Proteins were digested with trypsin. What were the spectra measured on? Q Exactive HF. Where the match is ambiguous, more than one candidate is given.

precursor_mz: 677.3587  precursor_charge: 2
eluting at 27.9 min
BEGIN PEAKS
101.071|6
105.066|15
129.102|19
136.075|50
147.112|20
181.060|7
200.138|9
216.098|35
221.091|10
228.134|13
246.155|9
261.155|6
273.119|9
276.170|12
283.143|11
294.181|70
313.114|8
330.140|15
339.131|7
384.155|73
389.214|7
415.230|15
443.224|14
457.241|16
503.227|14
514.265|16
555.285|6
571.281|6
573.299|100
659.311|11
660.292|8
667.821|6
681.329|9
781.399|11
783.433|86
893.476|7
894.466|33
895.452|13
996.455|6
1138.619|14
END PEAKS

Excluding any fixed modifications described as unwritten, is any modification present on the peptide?
No, there is none to report.

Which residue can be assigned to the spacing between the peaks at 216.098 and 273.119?
Between the peaks lies a gap of 57.021, matching glycine (G), for which the residue mass is 57.021.

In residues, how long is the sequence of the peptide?
14 amino acid residues.

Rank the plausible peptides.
{"SQGGIQPIPSQGGK": "99%"}

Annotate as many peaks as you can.
101.071 [Q immonium] | 129.102 [y1-H2O] | 147.112 [y1] | 216.098 [b2] | 228.134 [int(GGI)] | 261.155 [y3] | 273.119 [b3] | 313.114 [b4-NH3] | 330.140 [b4] | 389.214 [y4] | 415.230 [a5] | 443.224 [b5] | 555.285 [y6-H2O] | 571.281 [b6] | 573.299 [y6] | 783.433 [y8] | 893.476 [y9-H2O] | 894.466 [y9-NH3] | 1138.619 [y12]

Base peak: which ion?
The ion observed at m/z 573.299 is y6. It represents the last 6 residues (PSQGGK), charge 1+.